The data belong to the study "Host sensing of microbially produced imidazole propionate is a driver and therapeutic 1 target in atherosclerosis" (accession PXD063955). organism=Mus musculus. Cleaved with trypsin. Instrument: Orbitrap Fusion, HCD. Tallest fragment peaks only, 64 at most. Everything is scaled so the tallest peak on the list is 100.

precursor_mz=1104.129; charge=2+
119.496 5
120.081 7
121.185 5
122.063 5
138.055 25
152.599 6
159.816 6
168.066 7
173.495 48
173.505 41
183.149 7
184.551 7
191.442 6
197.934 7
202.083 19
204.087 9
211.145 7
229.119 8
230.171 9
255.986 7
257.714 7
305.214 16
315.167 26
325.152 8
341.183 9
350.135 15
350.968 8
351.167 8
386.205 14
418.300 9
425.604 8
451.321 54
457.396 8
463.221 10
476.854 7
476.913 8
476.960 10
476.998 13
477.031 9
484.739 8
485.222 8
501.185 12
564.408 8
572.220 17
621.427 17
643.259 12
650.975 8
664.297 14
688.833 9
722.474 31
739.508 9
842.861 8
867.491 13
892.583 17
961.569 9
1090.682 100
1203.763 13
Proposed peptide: SNLAYDIVQLPTGLTGIK[+304.2071], probability 99%
Molecular formula: C94[13C]7H168N22[15N]2O30
Explained intensity: 44%
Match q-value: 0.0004
Source protein: Heat shock 70 kDa protein 4 (Hspa4, Q61316)
Neutral mass: 2206.243 Da
Peak assignments: 202.08: b2+, 305.21: whole tag, 315.17: b3+, 350.14: internal-AYD, 386.21: b4+, 451.32: y1+, 463.22: internal-LAYD, 564.41: y2+, 621.43: y3+, 664.30: b6+, 722.47: y4+, 892.58: y6+, 1090.68: y8+, 1203.76: y9+